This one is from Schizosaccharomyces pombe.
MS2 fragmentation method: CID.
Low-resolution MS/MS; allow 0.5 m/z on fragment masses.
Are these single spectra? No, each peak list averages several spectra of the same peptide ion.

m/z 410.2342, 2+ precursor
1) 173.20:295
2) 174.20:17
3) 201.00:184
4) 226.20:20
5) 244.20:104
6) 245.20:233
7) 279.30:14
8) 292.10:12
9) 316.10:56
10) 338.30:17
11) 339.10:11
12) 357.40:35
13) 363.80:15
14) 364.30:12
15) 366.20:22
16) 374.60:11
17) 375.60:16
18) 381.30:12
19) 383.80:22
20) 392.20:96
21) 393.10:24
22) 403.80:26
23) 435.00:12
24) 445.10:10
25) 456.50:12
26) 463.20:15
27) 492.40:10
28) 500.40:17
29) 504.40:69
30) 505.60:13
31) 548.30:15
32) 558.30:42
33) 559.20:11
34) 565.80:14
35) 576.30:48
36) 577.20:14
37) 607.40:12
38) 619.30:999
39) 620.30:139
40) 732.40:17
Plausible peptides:
1. SLDFIPK	99%
Modifications: none | Calculated monoisotopic mass: 818.4538 Da | Explained intensity: 74% | Bond coverage: 4 of 6 | Source protein: Midasin (mdn1, O94248)
Fragment matches: 173.20 [a2], 201.00 [b2], 226.20 [y2-H2O], 244.20 [y2], 316.10 [b3], 357.40 [y3], 504.40 [y4], 558.30 [b5-H2O], 559.20 [b5-H2O 13C], 576.30 [b5], 577.20 [b5 13C], 619.30 [y5], 620.30 [y5 13C]